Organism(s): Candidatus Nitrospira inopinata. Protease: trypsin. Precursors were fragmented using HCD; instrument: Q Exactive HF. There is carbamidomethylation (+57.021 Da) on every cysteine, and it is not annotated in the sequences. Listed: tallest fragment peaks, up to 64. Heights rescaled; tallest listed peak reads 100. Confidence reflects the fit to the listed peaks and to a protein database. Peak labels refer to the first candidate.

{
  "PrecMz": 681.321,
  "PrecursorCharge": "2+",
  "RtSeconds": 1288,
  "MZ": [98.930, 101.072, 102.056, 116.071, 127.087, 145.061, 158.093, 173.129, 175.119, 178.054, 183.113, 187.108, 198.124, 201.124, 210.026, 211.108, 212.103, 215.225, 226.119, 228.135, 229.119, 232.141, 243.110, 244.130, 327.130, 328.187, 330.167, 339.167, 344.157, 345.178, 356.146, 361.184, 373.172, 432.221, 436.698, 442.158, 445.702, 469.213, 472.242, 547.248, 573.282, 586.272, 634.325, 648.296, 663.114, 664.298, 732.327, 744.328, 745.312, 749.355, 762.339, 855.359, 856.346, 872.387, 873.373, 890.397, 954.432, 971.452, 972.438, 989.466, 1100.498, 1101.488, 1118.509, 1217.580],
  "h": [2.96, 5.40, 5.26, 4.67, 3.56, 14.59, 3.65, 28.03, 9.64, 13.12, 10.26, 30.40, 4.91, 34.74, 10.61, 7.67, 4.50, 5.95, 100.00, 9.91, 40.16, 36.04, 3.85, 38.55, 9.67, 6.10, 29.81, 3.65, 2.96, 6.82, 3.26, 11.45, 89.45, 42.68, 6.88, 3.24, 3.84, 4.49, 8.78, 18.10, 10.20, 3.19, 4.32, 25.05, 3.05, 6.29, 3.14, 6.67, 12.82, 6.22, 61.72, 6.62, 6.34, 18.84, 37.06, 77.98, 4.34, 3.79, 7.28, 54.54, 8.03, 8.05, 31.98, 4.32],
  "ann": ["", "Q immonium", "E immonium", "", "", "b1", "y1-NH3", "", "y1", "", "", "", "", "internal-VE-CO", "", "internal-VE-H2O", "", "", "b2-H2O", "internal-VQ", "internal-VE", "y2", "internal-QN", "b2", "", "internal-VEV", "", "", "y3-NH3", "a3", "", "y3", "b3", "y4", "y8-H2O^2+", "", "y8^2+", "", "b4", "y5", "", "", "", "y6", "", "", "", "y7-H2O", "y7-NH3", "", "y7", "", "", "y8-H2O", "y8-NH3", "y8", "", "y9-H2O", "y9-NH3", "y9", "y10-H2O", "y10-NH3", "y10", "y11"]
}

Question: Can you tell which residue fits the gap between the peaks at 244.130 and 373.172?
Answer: The interval measures 129.042 and matches glutamate (E), residue mass 129.043.

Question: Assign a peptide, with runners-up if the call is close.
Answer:
1. (carb)-TVEVQNTDAEGR (confidence 90%)

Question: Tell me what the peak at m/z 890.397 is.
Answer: The ion y8 accounts for m/z 890.397: the last 8 residues (QNTDAEGR), charge 1+.

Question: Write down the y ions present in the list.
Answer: y1, y2, y3, y4, y5, y6, y7, y8, y9, y10 and y11.